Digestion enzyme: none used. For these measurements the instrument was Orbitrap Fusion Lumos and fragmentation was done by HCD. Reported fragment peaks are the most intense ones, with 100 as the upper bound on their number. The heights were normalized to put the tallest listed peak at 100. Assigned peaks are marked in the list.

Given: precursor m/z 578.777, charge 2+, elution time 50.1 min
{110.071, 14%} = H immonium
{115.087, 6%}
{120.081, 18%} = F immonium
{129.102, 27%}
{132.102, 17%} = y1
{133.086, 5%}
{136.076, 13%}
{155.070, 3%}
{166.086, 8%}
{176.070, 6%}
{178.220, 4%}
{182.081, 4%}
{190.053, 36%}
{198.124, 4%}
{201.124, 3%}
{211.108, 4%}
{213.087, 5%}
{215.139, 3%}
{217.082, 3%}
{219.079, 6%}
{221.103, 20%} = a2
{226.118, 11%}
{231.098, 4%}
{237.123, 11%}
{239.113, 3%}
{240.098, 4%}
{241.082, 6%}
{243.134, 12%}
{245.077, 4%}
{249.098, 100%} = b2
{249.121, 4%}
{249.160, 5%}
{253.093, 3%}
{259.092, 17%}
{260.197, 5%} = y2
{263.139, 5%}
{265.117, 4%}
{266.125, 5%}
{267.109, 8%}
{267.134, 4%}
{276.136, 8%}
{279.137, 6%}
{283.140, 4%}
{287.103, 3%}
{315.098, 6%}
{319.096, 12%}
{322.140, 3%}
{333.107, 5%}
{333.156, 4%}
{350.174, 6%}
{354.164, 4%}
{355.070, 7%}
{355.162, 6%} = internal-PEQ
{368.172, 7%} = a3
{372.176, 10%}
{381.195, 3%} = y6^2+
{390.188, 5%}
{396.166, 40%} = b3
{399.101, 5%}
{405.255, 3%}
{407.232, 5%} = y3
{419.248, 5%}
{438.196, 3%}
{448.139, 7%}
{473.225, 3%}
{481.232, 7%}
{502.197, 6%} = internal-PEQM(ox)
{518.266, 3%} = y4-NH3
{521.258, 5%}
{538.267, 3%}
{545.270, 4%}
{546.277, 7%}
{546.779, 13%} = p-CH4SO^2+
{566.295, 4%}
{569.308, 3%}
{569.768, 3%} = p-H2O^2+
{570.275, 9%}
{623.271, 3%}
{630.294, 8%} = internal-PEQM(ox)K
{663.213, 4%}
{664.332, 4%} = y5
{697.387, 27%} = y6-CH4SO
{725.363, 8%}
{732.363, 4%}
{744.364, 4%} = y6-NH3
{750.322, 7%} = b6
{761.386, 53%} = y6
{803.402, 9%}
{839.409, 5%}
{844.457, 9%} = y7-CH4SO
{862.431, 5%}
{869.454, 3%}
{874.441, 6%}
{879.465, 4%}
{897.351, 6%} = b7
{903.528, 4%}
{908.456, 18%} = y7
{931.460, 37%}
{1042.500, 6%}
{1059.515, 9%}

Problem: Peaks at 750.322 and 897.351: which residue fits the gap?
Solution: Delta = 147.029; match: methionine (M) with oxidation (residue mass 147.035).

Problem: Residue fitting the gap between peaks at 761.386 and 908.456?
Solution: The interval measures 147.070 and matches phenylalanine (F), residue mass 147.068.

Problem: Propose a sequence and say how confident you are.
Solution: (pyro)-QHFPEQM(ox)KL
Estimated probability: 99%
Competing matches: none close

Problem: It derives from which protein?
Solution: TATA box-binding protein-associated factor RNA polymerase I subunit B (TAF1B, Q53T94), residues 250 to 258.

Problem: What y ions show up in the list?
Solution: y1, y2, y3, y5, y6 and y7.